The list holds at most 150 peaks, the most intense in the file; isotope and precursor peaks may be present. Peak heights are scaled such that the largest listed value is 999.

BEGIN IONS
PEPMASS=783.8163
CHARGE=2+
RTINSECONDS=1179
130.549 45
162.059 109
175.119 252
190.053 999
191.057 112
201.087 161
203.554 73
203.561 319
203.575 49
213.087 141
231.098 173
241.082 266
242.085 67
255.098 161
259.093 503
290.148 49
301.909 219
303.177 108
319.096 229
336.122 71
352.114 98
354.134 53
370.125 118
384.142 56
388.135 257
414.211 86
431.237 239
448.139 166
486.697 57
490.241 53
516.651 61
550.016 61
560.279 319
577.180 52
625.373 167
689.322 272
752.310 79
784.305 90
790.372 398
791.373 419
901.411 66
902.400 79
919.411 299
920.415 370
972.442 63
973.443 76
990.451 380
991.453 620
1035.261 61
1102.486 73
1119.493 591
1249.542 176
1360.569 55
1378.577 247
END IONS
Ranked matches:
  (ac)-M(ox)EEEAETEEQQR: confident, 99%
Modifications: acetylation on the N-terminus and oxidation on M1 | Chemical formula: C60H95N17O30S | Bond coverage: 11 of 11 | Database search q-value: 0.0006 | Neutral mass: 1565.618 Da | Order taken from the database: none
Peak annotations: 162.06 (a1), 175.12 (y1), 190.05 (b1), 191.06 (b1 13C), 201.09 (int. EA), 213.09 (int. ET-18), 231.10 (int. ET), 241.08 (int. EE-18), 242.09 (int. EE-18 13C), 255.10 (b2-64), 259.09 (int. EE), 303.18 (y2), 319.10 (b2), 370.13 (int. EEE-18), 384.14 (b3-64), 388.14 (int. EEE), 414.21 (y3-17), 431.24 (y3), 448.14 (b3), 560.28 (y4), 577.18 (b4), 689.32 (y5), 790.37 (y6), 919.41 (y7), 972.44 (y8-18), 973.44 (y8-18 13C), 990.45 (y8), 1119.49 (y9)

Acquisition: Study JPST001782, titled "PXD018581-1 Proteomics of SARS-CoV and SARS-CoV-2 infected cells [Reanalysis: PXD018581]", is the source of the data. Samples were multiplexed with TMT labelling, so each run holds several conditions. H1299 cells infected with SARS-CoV or SARS-CoV-2 or uninfected; TMT-labelled proteome and phosphopeptide-enriched samples analysed on a Q Exactive HF-X; reanalysed with MaxQuant. The protease here was trypsin. Instrument = Q Exactive HF-X.